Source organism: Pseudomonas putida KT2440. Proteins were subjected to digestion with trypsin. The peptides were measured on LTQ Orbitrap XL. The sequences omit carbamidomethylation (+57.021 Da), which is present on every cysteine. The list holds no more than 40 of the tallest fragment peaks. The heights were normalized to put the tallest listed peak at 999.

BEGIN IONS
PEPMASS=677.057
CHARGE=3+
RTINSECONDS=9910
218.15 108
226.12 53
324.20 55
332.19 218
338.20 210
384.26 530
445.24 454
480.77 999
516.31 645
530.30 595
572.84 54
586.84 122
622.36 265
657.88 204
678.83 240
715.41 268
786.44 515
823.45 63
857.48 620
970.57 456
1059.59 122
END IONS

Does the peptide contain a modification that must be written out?
None.

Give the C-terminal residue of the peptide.
A, that is, alanine.

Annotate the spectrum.
y(2) (218.15), y(3) (332.19), b(7)(2+) (338.20), b(4) (384.26), b(9)(2+) (445.24), b(10)(2+) (480.77), y(5) (516.31), b(11)(2+) (530.30), b(12)(2+) (586.84), b(13)(2+) (622.36), b(14)(2+) (657.88), y(7) (715.41), y(8) (786.44), y(17)(2+) (823.45), y(9) (857.48), y(10) (970.57), b(11) (1059.59)

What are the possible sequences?
GVKVPGHVDAVLAAAQALNKA [99%]

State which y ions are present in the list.
y2, y3, y5, y7, y8, y9, y10 and y17.

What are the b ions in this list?
b4, b7, b9, b10, b11, b12, b13 and b14.

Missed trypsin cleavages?
Missed sites: 2, after K3 and K20.

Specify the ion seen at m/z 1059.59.
The ion at m/z 1059.59 is b(11), corresponding to the first 11 residues (GVKVPGHVDAV), charge 1+.